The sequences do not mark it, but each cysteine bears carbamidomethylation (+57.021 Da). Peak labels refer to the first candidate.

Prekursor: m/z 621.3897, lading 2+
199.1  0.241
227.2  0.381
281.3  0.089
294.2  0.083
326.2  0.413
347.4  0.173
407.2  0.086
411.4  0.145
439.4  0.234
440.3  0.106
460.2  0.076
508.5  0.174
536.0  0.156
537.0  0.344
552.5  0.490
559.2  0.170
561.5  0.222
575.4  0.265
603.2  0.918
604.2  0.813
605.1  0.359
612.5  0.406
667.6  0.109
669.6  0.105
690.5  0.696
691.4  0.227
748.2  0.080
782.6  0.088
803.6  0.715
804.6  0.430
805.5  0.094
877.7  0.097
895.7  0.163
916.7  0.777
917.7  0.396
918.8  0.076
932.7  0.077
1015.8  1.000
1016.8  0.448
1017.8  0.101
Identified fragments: {"227.2": "b2", "347.4": "y3", "411.4": "a4", "439.4": "b4", "460.2": "y4", "508.5": "y9^2+", "552.5": "b5", "575.4": "y5", "612.5": "p-H2O^2+", "667.6": "b6", "690.5": "y6", "691.4": "y6 13C", "782.6": "b7", "803.6": "y7", "804.6": "y7 13C", "877.7": "b8-H2O", "895.7": "b8", "916.7": "y8", "917.7": "y8 13C", "1015.8": "y9", "1016.8": "y9 13C"}
Hits:
* LLVLLDDLSLK (near certain)
Modifications: none; Theoretical neutral mass: 1240.7642 Da; Share of listed intensity explained: 62%; Cleavages seen: 7 of 10; Measured neutral mass: 1240.765 Da

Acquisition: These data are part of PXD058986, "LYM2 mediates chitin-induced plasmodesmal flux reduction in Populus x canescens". This one is from Populus tremula x Populus alba. Enzyme: trypsin. Instrument used: LTQ Orbitrap Velos. Expect fragment mass errors of up to 0.5 m/z.